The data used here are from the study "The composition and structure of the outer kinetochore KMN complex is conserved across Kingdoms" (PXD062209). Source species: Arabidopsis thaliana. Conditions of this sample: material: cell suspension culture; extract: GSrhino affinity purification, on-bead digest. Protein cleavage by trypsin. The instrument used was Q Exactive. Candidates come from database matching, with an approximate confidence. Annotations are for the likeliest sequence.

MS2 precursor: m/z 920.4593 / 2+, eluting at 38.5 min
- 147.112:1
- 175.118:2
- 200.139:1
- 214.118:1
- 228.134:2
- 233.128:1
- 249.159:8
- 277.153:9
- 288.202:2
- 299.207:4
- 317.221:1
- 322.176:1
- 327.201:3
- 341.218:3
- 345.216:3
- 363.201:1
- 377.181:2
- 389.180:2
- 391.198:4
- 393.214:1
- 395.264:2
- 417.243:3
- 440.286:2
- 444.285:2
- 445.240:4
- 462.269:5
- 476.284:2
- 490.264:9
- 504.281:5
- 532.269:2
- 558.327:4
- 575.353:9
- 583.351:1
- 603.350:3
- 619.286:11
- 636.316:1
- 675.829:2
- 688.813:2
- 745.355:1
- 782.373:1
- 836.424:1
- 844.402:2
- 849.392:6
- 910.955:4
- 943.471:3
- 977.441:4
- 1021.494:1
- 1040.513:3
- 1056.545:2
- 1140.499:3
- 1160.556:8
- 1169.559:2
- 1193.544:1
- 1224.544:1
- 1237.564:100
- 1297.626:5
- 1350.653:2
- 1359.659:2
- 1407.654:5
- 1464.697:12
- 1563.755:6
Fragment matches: y1 (175.118); y2 (288.202); y3 (417.243); y4 (532.269); y7 (849.392); y8 (977.441); y10 (1237.564); y10++ (619.286); y11 (1350.653); y11++ (675.829); y12 (1407.654); y13 (1464.697); y14 (1563.755); b2 (277.153); b5 (490.264); b6 (603.350); a2 (249.159); a5 (462.269); a6 (575.353); int. VGG (214.118); int. GGI (228.134); int. VGGI (327.201); int. YVGG (377.181); int. PYQ (389.180)
Peptide: LYVGGIPYQSTEDEIR
Posterior probability: 99%
Elemental formula: C82H126N20O28; Mass error: -0.5 ppm; Intensity explained: 70%; Residues whose order the peaks leave open: L1-Y2, P7-Y8, S10-E12